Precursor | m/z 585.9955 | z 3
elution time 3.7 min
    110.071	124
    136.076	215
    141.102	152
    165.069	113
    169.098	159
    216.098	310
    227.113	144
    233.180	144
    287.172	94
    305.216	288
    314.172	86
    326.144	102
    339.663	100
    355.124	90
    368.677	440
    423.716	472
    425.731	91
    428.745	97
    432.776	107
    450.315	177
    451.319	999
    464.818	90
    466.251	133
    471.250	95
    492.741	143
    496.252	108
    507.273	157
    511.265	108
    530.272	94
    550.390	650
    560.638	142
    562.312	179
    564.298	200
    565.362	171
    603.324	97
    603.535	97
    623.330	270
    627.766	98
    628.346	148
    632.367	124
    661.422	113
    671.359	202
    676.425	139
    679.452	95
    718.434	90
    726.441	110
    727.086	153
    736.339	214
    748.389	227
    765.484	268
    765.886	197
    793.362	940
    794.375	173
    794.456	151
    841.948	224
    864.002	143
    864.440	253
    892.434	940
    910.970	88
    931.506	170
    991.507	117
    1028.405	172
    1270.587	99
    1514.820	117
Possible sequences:
1) (tmtpro)-SDGGDGVVSQVK(tmtpro) 99%
Modified residues: a TMTpro tag on the N-terminus and a TMTpro tag on K12 | Formula: C62[13C]14H128N16[15N]4O26 | Precursor error: -0.7 ppm | Intensity explained: 40% | Cleavages seen: 8 of 11 | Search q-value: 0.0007 | Order taken from the database: S1-D2, G4-D5, S9-Q10
Marked peaks: 451.319 = y(1), 550.390 = y(2), 765.484 = y(4), 432.776 = y(5)++, 507.273 = b(2), 564.298 = b(3), 736.339 = b(5), 793.362 = b(6), 892.434 = b(7), 991.507 = b(8), 661.422 = y(3)-NH3, 864.440 = a(7), 305.216 = intact tag

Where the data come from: The sample was obtained from Homo sapiens. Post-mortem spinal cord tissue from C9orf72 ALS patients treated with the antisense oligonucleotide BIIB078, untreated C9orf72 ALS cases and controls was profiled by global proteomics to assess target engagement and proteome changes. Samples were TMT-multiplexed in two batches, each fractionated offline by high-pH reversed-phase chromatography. Digestion enzyme: trypsin. Instrument = Orbitrap Astral; fragmentation = HCD.